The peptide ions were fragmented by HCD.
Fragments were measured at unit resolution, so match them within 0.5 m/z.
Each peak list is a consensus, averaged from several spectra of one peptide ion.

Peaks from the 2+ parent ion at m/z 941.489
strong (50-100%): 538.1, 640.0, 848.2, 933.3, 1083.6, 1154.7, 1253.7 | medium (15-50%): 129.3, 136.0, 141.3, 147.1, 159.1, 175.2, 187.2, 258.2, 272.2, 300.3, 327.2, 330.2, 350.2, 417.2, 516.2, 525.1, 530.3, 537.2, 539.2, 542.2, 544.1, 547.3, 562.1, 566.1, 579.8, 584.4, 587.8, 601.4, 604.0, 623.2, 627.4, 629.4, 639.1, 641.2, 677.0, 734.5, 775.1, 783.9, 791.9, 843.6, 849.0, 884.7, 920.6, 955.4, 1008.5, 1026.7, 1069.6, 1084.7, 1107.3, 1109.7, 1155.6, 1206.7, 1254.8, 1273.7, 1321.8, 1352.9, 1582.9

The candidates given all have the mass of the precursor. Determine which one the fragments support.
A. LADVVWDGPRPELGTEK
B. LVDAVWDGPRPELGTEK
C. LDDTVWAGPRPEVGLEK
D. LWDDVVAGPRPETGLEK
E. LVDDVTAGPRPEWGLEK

The answer is D, LWDDVVAGPRPETGLEK.

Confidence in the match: 99%
Peak annotations: 147.1 y1, 159.1 immonium W, 258.2 y2-H2O, 272.2 a2, 300.3 b2, 530.3 b4, 542.2 y10(2+), 547.3 y5, 604.0 b11(2+), 627.4 y12(2+), 629.4 b5, 677.0 y13(2+), 734.5 y14(2+), 791.9 y15(2+), 933.3 prec-NH3(2+), 1008.5 y9-H2O, 1026.7 y9, 1083.6 y10, 1084.7 y10 M+1, 1109.7 b10, 1154.7 y11, 1155.6 y11 M+1, 1206.7 b11, 1253.7 y12, 1254.8 y12 M+1, 1352.9 y13, 1582.9 y15